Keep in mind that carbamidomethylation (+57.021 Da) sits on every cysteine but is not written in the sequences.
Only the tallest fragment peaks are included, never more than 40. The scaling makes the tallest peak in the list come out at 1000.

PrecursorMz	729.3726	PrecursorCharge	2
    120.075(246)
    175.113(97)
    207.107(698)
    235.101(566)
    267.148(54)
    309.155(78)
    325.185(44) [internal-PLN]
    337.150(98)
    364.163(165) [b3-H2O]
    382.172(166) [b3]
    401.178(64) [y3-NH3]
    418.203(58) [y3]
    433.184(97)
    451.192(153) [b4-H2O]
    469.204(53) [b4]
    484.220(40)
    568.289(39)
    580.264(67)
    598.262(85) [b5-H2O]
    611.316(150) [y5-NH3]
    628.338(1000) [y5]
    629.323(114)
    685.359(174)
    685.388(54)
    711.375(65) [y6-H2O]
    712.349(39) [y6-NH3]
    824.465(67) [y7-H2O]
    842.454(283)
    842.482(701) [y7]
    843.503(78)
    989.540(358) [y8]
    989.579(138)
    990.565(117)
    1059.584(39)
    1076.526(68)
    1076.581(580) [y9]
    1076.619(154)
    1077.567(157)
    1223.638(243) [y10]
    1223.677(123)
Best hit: SFFSFLTPLNER (high, 99%)
PTMs: none
Molecular formula: C69H100N16O19
Calculated monoisotopic mass: 1456.7351 Da
Precursor error: -3.0 ppm
Intensity explained: 53%
Bond coverage: 6 of 11
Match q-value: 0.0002
Order not fixed by the main ion series: S1-F2, L6-T7, P8-L9, N10-R12

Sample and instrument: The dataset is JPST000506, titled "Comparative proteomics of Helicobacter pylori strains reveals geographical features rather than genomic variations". Sample conditions: organism: Helicobacter pylori. The protease used was trypsin.